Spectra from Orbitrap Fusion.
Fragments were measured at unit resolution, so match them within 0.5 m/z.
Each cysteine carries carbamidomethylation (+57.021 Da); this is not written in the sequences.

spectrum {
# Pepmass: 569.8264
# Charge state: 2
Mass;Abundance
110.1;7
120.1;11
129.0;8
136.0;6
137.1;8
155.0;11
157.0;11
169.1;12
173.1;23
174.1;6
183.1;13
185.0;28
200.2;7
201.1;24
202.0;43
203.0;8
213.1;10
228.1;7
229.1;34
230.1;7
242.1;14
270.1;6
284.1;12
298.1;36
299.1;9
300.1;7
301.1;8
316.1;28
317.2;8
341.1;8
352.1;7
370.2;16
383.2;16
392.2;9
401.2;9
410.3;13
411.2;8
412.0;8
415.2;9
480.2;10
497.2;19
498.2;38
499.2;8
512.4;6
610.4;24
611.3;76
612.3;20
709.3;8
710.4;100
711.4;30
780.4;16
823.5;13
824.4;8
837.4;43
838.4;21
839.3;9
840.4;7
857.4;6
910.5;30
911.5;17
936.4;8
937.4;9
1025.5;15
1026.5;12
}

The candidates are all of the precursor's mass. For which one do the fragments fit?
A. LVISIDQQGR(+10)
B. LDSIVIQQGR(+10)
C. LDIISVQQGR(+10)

B, i.e. LDSIVIQQGR(+10). Counting the matched b and y ions gives 6 for A, 12 for B and 8 for C.

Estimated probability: 0.99
Fragment annotation: y1 = 185.0, y2 = 242.1, y3 = 370.2, y4 = 498.2, y5 = 611.3, y6 = 710.4, y7 = 823.5, y8 = 910.5, y9 = 1025.5, b2 = 229.1, b3 = 316.1, y3-H2O = 352.1, y4-H2O = 480.2, b3-H2O = 298.1, b9-H2O = 936.4, b9-NH3 = 937.4, a2 = 201.1, a4 = 401.2, y4 M+1 = 499.2, y5 M+1 = 612.3, y6 M+1 = 711.4, y7 M+1 = 824.4, y8 M+1 = 911.5, y9 M+1 = 1026.5